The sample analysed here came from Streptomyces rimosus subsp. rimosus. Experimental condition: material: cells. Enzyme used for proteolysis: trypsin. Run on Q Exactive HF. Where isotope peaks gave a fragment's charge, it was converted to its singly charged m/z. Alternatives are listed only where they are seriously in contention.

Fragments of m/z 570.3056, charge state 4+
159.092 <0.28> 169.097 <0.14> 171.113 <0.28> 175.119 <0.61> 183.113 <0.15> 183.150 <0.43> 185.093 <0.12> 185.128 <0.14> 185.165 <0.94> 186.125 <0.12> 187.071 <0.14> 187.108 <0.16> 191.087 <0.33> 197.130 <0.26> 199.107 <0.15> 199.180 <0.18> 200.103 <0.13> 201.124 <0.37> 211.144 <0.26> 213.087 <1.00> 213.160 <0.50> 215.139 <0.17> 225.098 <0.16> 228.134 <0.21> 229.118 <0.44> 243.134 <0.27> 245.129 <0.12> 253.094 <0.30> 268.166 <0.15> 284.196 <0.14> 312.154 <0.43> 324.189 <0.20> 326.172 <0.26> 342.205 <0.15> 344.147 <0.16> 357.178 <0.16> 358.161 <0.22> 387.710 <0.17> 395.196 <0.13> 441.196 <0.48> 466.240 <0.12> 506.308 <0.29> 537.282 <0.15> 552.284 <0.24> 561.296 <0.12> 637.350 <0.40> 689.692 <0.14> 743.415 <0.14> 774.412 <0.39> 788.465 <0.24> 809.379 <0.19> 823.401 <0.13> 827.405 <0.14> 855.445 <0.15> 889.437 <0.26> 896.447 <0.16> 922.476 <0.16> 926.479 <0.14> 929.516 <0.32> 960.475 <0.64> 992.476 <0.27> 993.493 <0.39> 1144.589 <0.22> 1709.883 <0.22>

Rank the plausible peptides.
{"IVAVGEHSIDLALADHMAFLR": "99%"}

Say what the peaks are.
175.119: y1, 185.165: a2, 213.160: b2, 228.134: internal AVG, 284.196: b3, 342.205: internal IDL, 357.178: internal AVGE, 387.710: y6++, 506.308: y4, 537.282: y9++, 637.350: y5, 774.412: y6, 855.445: y15++, 889.437: y7, 922.476: b18++, 960.475: y8, 1144.589: y10, 1709.883: y15

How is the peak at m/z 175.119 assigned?
The peak at m/z 175.119 belongs to y1, i.e. the last residue (R), charge 1+.

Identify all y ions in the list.
y1, y4, y5, y6, y7, y8, y9, y10 and y15.